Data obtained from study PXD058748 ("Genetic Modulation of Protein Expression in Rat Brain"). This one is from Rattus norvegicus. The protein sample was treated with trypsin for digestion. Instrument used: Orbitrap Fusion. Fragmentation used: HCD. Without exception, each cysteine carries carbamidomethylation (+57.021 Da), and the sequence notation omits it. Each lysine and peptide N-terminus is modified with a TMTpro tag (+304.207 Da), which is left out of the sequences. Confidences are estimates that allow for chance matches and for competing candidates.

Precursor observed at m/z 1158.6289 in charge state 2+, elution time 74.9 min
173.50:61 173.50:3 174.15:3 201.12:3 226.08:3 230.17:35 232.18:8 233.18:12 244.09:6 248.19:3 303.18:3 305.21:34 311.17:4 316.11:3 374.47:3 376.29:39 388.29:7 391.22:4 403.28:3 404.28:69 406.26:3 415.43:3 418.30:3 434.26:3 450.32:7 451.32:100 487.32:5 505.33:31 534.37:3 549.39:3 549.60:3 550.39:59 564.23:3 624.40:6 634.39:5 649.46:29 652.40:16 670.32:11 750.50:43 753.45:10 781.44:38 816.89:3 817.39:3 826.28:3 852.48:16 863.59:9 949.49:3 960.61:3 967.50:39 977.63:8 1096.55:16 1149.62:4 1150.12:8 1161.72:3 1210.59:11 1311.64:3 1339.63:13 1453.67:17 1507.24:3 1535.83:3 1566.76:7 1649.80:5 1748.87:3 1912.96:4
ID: VTFEADENENITVVK
P(correct): 0.99
Lower-ranked matches: nothing close
Molecular formula: C90[13C]14H168N20[15N]4O34
Precursor error: -3.2 ppm
Bond coverage: 14 of 14
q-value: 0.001
Observed mass: 2315.243 Da
Ion assignments:
201.12  int TV
226.08  int EN-18
244.09  int EN
305.21  intact tag
316.11  int EAD
376.29  a1
404.28  b1
451.32  y1
487.32  b2-18
505.33  b2
550.39  y2
624.40  a3
634.39  b3-18
649.46  y3
652.40  b3
750.50  y4
753.45  a4
781.44  b4
852.48  b5
863.59  y5
949.49  b6-18
960.61  y6-17
967.50  b6
977.63  y6
1096.55  b7
1149.62  precursor-18^2
1150.12  precursor-17^2
1210.59  b8
1311.64  a9
1339.63  b9
1453.67  b10
1535.83  y11
1566.76  b11
1649.80  b12-18
1748.87  b13-18